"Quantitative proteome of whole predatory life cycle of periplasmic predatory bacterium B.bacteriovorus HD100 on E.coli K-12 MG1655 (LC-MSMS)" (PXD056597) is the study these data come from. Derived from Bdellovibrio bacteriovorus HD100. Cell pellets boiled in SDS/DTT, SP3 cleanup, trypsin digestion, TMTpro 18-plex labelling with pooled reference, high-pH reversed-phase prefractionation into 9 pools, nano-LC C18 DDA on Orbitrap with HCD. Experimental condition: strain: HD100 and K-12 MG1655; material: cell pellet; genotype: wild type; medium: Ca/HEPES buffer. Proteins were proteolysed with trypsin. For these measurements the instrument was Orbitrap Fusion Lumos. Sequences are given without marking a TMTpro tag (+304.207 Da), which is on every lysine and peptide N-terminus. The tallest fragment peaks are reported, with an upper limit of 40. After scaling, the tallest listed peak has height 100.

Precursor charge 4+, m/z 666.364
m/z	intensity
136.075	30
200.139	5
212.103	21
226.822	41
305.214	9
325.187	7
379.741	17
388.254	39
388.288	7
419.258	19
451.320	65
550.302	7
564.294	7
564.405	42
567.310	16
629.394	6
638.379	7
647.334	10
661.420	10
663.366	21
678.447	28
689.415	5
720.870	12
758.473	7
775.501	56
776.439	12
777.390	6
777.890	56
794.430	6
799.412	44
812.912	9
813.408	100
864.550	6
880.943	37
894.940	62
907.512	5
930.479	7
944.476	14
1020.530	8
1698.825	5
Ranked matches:
1. NMLMLDRDFNAYVPNLK: very strong
Modifications: only the fixed ones; Chemical formula: C107[13C]14H194N26[15N]4O32S2; Calculated mass: 2661.4268 Da; Backbone bonds with an ion: 13 of 16; Neutral mass: 2661.427 Da; Stretches of unproven order: L3-M4, D6-D8
Identified fragments:
136.075	30	Y immonium
200.139	5	n/a
212.103	21	internal PN
226.822	41	n/a
305.214	9	tag ion
325.187	7	internal PNL
379.741	17	y4-17^2+
388.254	39	y4^2+
388.288	7	n/a
419.258	19	b1
451.320	65	y1
550.302	7	b2
564.294	7	n/a
564.405	42	y2
567.310	16	n/a
629.394	6	n/a
638.379	7	n/a
647.334	10	b8^2+
661.420	10	y3-17
663.366	21	n/a
678.447	28	y3
689.415	5	n/a
720.870	12	b9^2+
758.473	7	y4-17
775.501	56	y4
776.439	12	n/a
777.390	6	b4-17
777.890	56	b10^2+
794.430	6	b4
799.412	44	n/a
812.912	9	n/a
813.408	100	b11^2+
864.550	6	n/a
880.943	37	n/a
894.940	62	b12^2+
907.512	5	b5
930.479	7	n/a
944.476	14	b13^2+
1020.530	8	n/a
1698.825	5	n/a